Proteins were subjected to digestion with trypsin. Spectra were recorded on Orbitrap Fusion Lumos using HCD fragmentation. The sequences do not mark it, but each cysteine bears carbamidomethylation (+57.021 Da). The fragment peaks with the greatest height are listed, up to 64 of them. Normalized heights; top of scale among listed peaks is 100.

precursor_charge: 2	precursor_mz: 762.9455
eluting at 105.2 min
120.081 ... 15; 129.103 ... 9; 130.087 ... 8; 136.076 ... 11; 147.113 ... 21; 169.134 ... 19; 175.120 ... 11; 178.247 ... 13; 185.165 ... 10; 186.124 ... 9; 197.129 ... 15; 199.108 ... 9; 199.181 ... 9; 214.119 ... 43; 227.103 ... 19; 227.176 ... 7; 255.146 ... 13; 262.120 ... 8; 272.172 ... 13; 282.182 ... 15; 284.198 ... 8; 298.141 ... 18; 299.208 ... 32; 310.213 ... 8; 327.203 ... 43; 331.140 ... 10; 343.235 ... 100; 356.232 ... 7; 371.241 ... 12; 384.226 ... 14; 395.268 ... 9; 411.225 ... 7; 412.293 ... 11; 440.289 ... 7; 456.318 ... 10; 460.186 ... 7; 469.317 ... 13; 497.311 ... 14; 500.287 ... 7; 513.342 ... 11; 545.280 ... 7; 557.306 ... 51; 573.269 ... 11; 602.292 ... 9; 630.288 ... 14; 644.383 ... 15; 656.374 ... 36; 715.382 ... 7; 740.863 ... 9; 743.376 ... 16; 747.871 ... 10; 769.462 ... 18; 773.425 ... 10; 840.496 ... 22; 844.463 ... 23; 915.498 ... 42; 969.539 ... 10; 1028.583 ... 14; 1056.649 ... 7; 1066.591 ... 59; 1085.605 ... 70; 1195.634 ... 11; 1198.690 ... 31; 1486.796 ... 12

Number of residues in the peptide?
It contains 16 residues.

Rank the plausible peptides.
#1 GGVILGIAAEMGIPVK (confidence 0.99)

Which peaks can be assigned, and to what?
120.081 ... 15 [none]; 129.103 ... 9 [y1-H2O]; 130.087 ... 8 [y1-NH3]; 136.076 ... 11 [none]; 147.113 ... 21 [y1]; 169.134 ... 19 [int. PV-CO]; 175.120 ... 11 [none]; 178.247 ... 13 [none]; 185.165 ... 10 [none]; 186.124 ... 9 [a3]; 197.129 ... 15 [int. PV]; 199.108 ... 9 [none]; 199.181 ... 9 [int. IL-CO]; 214.119 ... 43 [b3]; 227.103 ... 19 [none]; 227.176 ... 7 [int. IL]; 255.146 ... 13 [none]; 262.120 ... 8 [none]; 272.172 ... 13 [none]; 282.182 ... 15 [none]; 284.198 ... 8 [int. ILG]; 298.141 ... 18 [none]; 299.208 ... 32 [a4]; 310.213 ... 8 [int. IPV]; 327.203 ... 43 [b4]; 331.140 ... 10 [none]; 343.235 ... 100 [y3]; 356.232 ... 7 [none]; 371.241 ... 12 [none]; 384.226 ... 14 [none]; 395.268 ... 9 [none]; 411.225 ... 7 [none]; 412.293 ... 11 [a5]; 440.289 ... 7 [b5]; 456.318 ... 10 [y4]; 460.186 ... 7 [none]; 469.317 ... 13 [a6]; 497.311 ... 14 [b6]; 500.287 ... 7 [none]; 513.342 ... 11 [y5]; 545.280 ... 7 [none]; 557.306 ... 51 [none]; 573.269 ... 11 [none]; 602.292 ... 9 [none]; 630.288 ... 14 [none]; 644.383 ... 15 [y6]; 656.374 ... 36 [none]; 715.382 ... 7 [none]; 740.863 ... 9 [none]; 743.376 ... 16 [none]; 747.871 ... 10 [none]; 769.462 ... 18 [none]; 773.425 ... 10 [y7]; 840.496 ... 22 [none]; 844.463 ... 23 [y8]; 915.498 ... 42 [y9]; 969.539 ... 10 [none]; 1028.583 ... 14 [y10]; 1056.649 ... 7 [none]; 1066.591 ... 59 [none]; 1085.605 ... 70 [y11]; 1195.634 ... 11 [none]; 1198.690 ... 31 [y12]; 1486.796 ... 12 [none]

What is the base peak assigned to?
m/z 343.235 = y3; the last 3 residues (PVK), charge 1+.

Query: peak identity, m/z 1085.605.
The m/z 1085.605 peak is y11, meaning the last 11 residues (GIAAEMGIPVK), charge 1+.

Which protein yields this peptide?
Signal recognition particle receptor FtsY (ftsY, Q2RJW2), residues 263 to 278; the same sequence is also encoded elsewhere (other genes: 1).

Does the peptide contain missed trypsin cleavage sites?
There are none.